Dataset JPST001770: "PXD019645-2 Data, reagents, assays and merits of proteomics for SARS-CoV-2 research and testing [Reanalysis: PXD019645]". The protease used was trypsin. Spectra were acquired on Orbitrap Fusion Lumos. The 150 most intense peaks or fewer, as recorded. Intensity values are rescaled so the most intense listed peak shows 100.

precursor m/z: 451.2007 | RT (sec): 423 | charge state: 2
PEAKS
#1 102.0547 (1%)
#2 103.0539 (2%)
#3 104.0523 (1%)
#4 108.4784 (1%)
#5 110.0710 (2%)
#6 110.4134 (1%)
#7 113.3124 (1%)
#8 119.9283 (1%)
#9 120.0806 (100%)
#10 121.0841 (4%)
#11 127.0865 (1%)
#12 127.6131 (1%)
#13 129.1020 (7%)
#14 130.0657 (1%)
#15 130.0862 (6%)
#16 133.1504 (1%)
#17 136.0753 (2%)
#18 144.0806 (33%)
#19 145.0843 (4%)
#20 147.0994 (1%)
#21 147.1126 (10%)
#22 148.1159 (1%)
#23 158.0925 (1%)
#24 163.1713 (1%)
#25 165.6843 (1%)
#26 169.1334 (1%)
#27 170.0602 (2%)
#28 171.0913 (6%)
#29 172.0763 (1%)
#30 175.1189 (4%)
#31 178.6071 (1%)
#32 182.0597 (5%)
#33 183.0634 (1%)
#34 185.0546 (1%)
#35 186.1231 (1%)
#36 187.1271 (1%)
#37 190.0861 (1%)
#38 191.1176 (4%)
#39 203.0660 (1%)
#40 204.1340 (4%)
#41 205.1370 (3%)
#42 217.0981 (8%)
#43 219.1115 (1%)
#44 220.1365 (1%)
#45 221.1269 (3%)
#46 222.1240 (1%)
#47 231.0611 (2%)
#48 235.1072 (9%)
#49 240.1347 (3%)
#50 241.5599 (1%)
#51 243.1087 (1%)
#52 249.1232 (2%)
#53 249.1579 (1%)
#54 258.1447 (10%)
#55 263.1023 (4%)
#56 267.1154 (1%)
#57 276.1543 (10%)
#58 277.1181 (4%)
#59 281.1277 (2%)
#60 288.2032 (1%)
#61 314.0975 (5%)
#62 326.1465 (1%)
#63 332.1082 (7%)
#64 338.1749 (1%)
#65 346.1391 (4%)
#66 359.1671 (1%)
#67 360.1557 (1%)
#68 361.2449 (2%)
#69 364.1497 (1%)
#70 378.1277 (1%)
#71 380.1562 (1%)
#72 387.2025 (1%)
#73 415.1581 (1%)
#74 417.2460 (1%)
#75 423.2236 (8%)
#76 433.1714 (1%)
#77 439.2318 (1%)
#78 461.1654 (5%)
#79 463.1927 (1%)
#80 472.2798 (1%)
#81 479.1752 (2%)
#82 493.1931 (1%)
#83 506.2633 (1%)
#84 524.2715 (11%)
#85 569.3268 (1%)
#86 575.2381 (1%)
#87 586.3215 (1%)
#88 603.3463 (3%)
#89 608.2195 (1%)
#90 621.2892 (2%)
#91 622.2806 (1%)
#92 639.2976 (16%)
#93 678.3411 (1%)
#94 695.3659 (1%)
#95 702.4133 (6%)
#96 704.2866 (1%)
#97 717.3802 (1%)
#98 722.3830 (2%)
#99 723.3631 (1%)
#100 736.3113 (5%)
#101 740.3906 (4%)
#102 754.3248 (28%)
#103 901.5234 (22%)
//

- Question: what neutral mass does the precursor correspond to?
  900.387 Da, obtained as 2 × (m/z − 1.00728).

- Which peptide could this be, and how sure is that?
  FDDTFEK (99%)

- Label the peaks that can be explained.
  102.0547,E immonium
120.0806,F immonium
121.0841,F immonium+i
129.1020,y1-H2O
130.0862,y1-NH3
147.1126,y1
148.1159,y1+i
203.0660,int. DD-CO
221.1269,int. TF-CO
231.0611,int. DD
235.1072,a2
249.1232,int. TF
258.1447,y2-H2O
263.1023,b2
276.1543,y2
277.1181,int. FE
314.0975,int. DDT-H2O
332.1082,int. DDT
346.1391,int. DTF-H2O
364.1497,int. DTF
378.1277,b3
423.2236,y3
461.1654,b4-H2O
479.1752,b4
493.1931,int. DTFE
506.2633,y4-H2O
524.2715,y4
621.2892,y5-H2O
639.2976,y5
736.3113,y6-H2O
754.3248,y6

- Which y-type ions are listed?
  y1, y2, y3, y4, y5 and y6.

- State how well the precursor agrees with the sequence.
  A theoretical m/z of 451.2005 puts the error at +0.4 ppm.

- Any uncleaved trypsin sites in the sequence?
  No.

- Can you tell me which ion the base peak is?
  It is F immonium at m/z 120.0806: the immonium ion of phenylalanine.